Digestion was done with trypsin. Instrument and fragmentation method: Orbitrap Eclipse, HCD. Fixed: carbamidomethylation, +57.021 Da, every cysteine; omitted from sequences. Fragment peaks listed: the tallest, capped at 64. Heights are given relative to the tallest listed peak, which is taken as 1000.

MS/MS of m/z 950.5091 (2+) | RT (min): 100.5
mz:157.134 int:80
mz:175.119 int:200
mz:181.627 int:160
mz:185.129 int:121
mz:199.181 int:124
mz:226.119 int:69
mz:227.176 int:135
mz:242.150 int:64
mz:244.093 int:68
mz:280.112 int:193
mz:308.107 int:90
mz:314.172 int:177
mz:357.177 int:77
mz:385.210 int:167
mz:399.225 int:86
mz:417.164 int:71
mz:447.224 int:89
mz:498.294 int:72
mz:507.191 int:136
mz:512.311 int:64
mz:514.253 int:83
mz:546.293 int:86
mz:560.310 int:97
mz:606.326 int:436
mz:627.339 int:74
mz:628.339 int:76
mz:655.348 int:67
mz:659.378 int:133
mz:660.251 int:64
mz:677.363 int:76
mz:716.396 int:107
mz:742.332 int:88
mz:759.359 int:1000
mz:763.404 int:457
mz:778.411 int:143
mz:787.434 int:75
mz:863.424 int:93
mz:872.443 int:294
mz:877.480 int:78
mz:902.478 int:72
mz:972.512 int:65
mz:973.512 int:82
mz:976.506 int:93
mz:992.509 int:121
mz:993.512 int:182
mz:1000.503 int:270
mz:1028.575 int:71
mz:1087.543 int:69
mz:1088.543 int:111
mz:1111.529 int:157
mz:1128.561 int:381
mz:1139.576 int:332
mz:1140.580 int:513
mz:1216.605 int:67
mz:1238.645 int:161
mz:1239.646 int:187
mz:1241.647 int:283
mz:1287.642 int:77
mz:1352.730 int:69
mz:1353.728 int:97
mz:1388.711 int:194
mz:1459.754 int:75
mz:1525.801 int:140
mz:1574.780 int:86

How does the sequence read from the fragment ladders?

From precursor m/z 950.5091 and charge 2+, the neutral mass comes to 1899.004 Da.

The y ions, taken from the C-terminus, build up from water plus a proton (19.018):
y1 175.119: +156.101 = R
y ion 759.359: +584.240 = residues not identified by this step
y ion 872.443: +113.084 = L/I
y ion 1000.503: +128.060 = Q
y ion 1128.561: +128.058 = Q
y ion 1241.647: +113.086 = L/I
y ion 1388.711: +147.064 = F
y ion 1459.754: +71.043 = A
y ion 1574.780: +115.026 = D
Gap between the last y ion and the whole peptide (MH+): 325.23 = residues not identified by this step

b series, read from the N-terminus, starting from a proton (1.007):
b2 227.176: +226.169 = a gap consistent with L/I + L/I
b ion 512.311: +285.135 = a gap (could be E + R, or V + W, in either order)
b ion 659.378: +147.067 = F
b ion 1028.575: +369.197 = residues not identified by this step

The complement of y 1574.780 lies 99.06 from b 227.176: V

Combined: <gap 226.169>VDAFLQQL<gap 584.240>R. These steps give only the mass of each gap. Leu and Ile weigh the same, so both are written L.

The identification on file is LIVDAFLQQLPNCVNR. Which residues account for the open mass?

LI accounts for the 226.169 gap (calc. 226.168).
PNC[Carbamidomethyl]VN accounts for the 584.240 gap (calc. 584.238).
Total: 1899.004 Da calculated, 1899.004 Da from the precursor.

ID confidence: 99%
Fragment assignments:
- y(1), 175.119
- a(2), 199.181
- b(2), 227.176
- int IVDA, 399.225
- int DAFL, 447.224
- b(5), 512.311
- b(6), 659.378
- y(6)-NH3, 742.332
- y(6), 759.359
- y(7), 872.443
- y(8), 1000.503
- b(9), 1028.575
- y(9)-NH3, 1111.529
- y(9), 1128.561
- y(10), 1241.647
- y(11), 1388.711
- y(12), 1459.754
- y(13), 1574.780
Further peaks fit a co-eluting peptide: ALEALEPMYDPDTLAQDANAAQQELK (3+, m/z 949.13): b(2) 185.129, b(3) 314.172, b(4) 385.210, b(5) 498.294, b(6) 627.339, y(6) 716.396, y(7) 787.434, y(9) 972.512, y(10) 1087.543